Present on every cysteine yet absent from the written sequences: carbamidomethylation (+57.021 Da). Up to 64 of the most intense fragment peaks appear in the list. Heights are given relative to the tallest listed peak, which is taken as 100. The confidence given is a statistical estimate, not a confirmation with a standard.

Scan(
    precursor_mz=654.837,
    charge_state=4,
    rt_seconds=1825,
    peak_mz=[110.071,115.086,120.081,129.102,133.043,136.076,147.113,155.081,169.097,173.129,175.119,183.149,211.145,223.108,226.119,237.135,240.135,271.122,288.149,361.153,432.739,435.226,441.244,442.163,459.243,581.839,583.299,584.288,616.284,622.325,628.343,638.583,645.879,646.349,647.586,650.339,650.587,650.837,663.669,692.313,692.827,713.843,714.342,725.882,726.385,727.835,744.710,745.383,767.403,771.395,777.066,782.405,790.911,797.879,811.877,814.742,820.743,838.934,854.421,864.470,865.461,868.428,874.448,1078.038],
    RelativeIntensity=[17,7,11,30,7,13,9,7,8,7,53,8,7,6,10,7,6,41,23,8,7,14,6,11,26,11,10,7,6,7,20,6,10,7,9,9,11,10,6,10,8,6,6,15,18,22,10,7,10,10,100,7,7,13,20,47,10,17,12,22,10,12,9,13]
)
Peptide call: MRPGSSPRAPECGAPALPRPQLDR - almost certain
Formula: C109H182N38O33S2; Backbone bonds with an ion: 13 of 23; Neutral mass: 2615.319 Da
Peak identities: [(175.119, "y1"), (628.343, "y5"), (441.244, "y7^2+"), (581.839, "y10^2+"), (645.879, "y12^2+"), (725.882, "y13^2+"), (838.934, "y15^2+"), (874.448, "y16^2+"), (583.299, "y16^3+"), (744.710, "y21^3+"), (777.066, "y22^3+"), (288.149, "b2"), (616.284, "b6"), (435.226, "b8^2+"), (692.313, "b13^2+"), (727.835, "b14^2+"), (811.877, "b16^2+"), (868.428, "b17^2+"), (663.669, "b19^3+"), (814.742, "b23^3+"), (767.403, "y6-NH3"), (864.470, "y7-NH3"), (432.739, "y7-NH3^2+"), (271.122, "b2-NH3"), (650.339, "prec-H2O^4+"), (650.587, "prec-NH3^4+"), (155.081, "PG internal"), (169.097, "AP internal"), (183.149, "LP-CO internal"), (211.145, "LP internal"), (226.119, "PQ internal"), (240.135, "APA internal"), (133.043, "imm(C(cam))"), (650.837, "prec-NH3^4+ M+1"), (726.385, "y13^2+ M+1")]

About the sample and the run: Sample details: run type: standard. The experiment used HCD for fragmentation. Origin: chemical peptide synthesis.